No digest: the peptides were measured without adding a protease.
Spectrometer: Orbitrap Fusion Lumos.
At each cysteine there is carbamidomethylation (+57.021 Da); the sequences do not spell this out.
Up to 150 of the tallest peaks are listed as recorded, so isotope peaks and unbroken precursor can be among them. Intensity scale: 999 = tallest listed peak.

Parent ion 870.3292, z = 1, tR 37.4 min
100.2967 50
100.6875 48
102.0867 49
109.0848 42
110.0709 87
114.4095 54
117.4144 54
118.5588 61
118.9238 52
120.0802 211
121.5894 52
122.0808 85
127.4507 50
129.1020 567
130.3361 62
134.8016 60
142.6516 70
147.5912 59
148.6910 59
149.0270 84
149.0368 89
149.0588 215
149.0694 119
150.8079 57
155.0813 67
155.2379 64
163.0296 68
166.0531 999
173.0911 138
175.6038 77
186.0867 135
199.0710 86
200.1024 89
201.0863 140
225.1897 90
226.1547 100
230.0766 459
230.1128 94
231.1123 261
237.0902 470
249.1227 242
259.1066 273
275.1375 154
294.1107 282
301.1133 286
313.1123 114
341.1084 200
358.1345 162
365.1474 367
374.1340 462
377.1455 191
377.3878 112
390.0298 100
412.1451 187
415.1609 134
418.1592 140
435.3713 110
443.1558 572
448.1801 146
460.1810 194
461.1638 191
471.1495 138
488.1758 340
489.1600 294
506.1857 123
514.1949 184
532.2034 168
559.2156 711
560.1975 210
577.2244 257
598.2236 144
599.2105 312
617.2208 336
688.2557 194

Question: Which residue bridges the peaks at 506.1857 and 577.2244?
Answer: Gap of 71.0387 observed, consistent with residue mass 71.0371 for alanine (A).

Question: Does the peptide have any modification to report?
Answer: Yes, list oxidation on M8.

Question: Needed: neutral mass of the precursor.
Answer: Neutral mass = 1 × (m/z − 1.00728) = 869.322 Da.

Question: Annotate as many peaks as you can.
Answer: 166.05 = y1+; 237.09 = y2+; 294.11 = y3+; 365.15 = y4+; 506.19 = b4+; 577.22 = b5+; 173.09 = y2-CH4SO+; 230.11 = y3-CH4SO+; 488.18 = b4-H2O+; 489.16 = b4-NH3+; 559.22 = b5-H2O+; 560.20 = b5-NH3+; 617.22 = b6-NH3+; 688.26 = b7-NH3+; 249.12 = a2+; 200.10 = int. AGA; 301.11 = int. DNA; 358.13 = int. DNAG; 377.15 = int. FDN; 448.18 = int. FDNA; 120.08 = immonium F

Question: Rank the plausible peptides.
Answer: EFDNAGAM[+15.9949]
Estimated confidence: confident, 99%
Other possibilities: none found